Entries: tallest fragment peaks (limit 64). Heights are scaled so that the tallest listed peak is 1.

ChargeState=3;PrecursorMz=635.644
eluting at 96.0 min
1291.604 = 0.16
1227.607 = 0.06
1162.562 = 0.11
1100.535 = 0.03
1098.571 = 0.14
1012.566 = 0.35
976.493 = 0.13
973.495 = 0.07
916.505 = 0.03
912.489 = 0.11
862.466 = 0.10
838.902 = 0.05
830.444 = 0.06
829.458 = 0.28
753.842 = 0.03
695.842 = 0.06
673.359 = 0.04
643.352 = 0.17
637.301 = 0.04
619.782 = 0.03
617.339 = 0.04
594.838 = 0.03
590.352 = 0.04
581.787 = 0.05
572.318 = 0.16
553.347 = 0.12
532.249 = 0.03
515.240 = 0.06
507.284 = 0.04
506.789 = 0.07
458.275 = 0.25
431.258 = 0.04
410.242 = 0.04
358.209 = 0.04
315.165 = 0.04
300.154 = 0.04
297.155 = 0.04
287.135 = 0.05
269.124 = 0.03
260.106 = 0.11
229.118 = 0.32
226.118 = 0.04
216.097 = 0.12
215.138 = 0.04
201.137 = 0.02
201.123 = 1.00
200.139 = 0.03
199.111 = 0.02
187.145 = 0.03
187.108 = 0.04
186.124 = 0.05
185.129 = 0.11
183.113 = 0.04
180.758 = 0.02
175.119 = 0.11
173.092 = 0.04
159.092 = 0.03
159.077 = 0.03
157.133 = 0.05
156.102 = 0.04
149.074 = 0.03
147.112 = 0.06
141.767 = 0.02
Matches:
- DIATNVEWM[Oxidation]K[Carboxymethyl]ANPSVR (confidence 0.70)
Measured neutral mass: 1903.910 Da
Peaks accounted for:
  175.119 y1 +R
  458.275 y4 +PSV
  572.318 y5 +N
  643.352 y6 +A
  829.458 y7 +K[Carboxymethyl]
  976.493 y8 +M[Oxidation]
  1162.562 y9 +W
  581.787 y9²⁺
  1291.604 y10 +E
  695.842 y11²⁺ +V
  838.902 y14²⁺ +ATN
  229.118 b2 +DI
  300.154 b3 +A
  515.240 b5 +TN
  912.489 y8-CH4SO
  1098.571 y9-CH4SO
  1227.607 y10-CH4SO
  637.301 y10-H2O²⁺
  201.123 a2
  157.133 internal IA-CO
  173.092 internal AT
  185.129 internal IA
  187.108 internal SV
  216.097 internal TN
  269.124 internal ATN-H2O
  287.135 internal ATN
  297.155 internal TNV-H2O
  315.165 internal TNV
  159.092 W immonium

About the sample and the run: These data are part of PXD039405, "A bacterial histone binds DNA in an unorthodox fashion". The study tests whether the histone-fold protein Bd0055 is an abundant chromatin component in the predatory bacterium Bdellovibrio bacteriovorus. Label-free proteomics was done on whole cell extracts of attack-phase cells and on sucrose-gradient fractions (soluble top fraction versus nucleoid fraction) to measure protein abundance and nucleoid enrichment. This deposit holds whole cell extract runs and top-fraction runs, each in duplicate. Sample details: organism: Bdellovibrio bacteriovorus; material: cells; extract: whole cell extract; method: Q Exactive, HCD, 120 min gradient. Digestion was done with trypsin. Ion dissociation was performed by HCD.